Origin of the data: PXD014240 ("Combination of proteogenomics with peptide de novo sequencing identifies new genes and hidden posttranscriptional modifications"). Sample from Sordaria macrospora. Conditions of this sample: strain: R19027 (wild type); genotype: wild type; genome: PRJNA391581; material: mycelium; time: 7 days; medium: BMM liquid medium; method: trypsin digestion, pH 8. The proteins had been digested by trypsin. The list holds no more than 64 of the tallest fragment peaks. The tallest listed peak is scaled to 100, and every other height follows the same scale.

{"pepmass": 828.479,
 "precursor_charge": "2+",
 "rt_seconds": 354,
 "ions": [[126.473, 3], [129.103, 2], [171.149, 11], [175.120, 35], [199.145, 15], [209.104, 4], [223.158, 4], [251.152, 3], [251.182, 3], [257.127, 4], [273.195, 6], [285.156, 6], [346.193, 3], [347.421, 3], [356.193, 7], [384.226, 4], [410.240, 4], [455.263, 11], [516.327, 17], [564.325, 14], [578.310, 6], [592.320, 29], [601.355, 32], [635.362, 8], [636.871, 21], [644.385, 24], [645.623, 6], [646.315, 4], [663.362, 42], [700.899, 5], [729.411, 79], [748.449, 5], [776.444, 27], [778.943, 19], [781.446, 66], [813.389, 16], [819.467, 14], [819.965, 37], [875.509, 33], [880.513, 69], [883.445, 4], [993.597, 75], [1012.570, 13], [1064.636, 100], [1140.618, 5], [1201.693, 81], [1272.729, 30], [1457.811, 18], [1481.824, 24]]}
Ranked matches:
- VVGQAHAIVHQGGVKR	99%
Modifications: none
Formula: C72H122N26O19
Explained intensity: 91%
Bond coverage: 12 of 15
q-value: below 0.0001
Protein: Thiamine-binding protein domain-containing protein (SMACR_12112, A0A8S8ZRD3)
Organism: Sordaria macrospora
Assigned peaks: 171.149 -> a2 | 175.120 -> y1 | 199.145 -> b2 | 209.104 -> internal AH | 257.127 -> internal GQA | 285.156 -> internal VGQ | 356.193 -> internal VGQA | 384.226 -> b4 | 455.263 -> b5 | 516.327 -> y5 | 564.325 -> a6 | 592.320 -> b6 | 601.355 -> y11²⁺ | 635.362 -> a7 | 636.871 -> y12²⁺ | 644.385 -> y6 | 663.362 -> b7 | 700.899 -> y13²⁺ | 729.411 -> y14²⁺ | 748.449 -> a8 | 776.444 -> b8 | 778.943 -> y15²⁺ | 781.446 -> y7 | 819.467 -> p-H2O²⁺ | 819.965 -> p-NH3²⁺ | 875.509 -> b9 | 880.513 -> y8 | 993.597 -> y9 | 1012.570 -> b10 | 1064.636 -> y10 | 1201.693 -> y11 | 1272.729 -> y12 | 1457.811 -> y14